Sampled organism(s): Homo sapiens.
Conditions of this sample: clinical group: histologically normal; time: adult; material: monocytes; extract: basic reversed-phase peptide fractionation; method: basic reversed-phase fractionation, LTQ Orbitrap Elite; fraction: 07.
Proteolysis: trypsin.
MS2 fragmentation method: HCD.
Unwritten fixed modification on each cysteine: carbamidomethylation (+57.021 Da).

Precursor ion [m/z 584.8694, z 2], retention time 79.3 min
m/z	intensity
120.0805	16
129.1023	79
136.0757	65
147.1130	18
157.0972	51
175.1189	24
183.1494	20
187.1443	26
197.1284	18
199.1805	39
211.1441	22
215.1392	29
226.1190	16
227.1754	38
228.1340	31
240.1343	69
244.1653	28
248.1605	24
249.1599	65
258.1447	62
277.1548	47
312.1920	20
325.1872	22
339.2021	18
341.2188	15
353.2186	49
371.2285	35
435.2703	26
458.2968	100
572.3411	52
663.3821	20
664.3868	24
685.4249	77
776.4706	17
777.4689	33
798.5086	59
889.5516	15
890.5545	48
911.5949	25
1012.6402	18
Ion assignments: 147.1130 y1, 248.1605 y2, 458.2968 y4, 572.3411 y5, 685.4249 y6, 798.5086 y7, 911.5949 y8, 1012.6402 y9, 157.0972 b1, 258.1447 b2, 371.2285 b3, 240.1343 b2-18, 353.2186 b3-18, 129.1023 a1, 183.1494 int. PL-28, 187.1443 int. TL-28, 197.1284 int. TL-18, 199.1805 int. LI-28, 211.1441 int. PL, 215.1392 int. TL, 227.1754 int. LI, 228.1340 int. LN, 312.1920 int. PLT, 325.1872 int. LNP, 341.2188 int. ILN
Putative peptide: [Carbamyl]-LTLILNPLTK
Assignment confidence: 0.99
Next best: none found
Elemental formula: C54H97N13O15
Theoretical neutral mass: 1167.7227 Da
Intensity explained: 68%
Taxon: Homo sapiens
Stretches of unproven order: P7-L8